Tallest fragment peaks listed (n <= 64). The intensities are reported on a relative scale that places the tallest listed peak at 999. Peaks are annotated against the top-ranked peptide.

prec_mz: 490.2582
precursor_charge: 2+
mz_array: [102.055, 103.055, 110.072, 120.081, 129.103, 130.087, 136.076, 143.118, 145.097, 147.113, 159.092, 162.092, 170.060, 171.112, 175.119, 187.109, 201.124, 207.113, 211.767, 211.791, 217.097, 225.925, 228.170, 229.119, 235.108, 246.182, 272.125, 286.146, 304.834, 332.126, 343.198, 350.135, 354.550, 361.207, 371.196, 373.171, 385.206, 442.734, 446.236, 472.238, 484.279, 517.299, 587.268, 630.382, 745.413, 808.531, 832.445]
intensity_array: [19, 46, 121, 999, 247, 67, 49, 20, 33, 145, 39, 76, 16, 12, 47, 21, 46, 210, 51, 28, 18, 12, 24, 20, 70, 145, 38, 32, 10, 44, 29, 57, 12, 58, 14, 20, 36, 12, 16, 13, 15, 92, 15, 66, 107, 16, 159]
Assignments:
imm(F) 120.081
y1-H2O 129.103
y1-NH3 130.087
internal LG-CO 143.118
y1 147.113
internal LG 171.112
internal DL-CO 201.124
a2 207.113
b2-H2O 217.097
y2-H2O 228.170
internal DL 229.119
b2 235.108
y2 246.182
internal GVD 272.125
b3-H2O 332.126
y3-H2O 343.198
b3 350.135
y3 361.207
internal GVDV 371.196
internal SDLG 373.171
internal DLGV 385.206
y5 517.299
y6 630.382
y7 745.413
y8 832.445
Sequences that fit:
1. FSDLGVDVK - 99%
PTMs: none | Explained intensity: 80% | Backbone bonds with an ion: 7 of 8 | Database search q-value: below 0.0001 | Source protein: Uncharacterized protein YqjE (yqjE, P54542) | Residues: 35-43 | Measured neutral mass: 978.502 Da | Order not shown by the fragments: G5-V6

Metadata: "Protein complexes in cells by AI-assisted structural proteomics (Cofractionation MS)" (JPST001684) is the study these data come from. Species sampled: Bacillus subtilis subsp. subtilis str. 168. Sample details: strain: 168. Cleavage enzyme: trypsin. Instrument for these spectra: Q Exactive.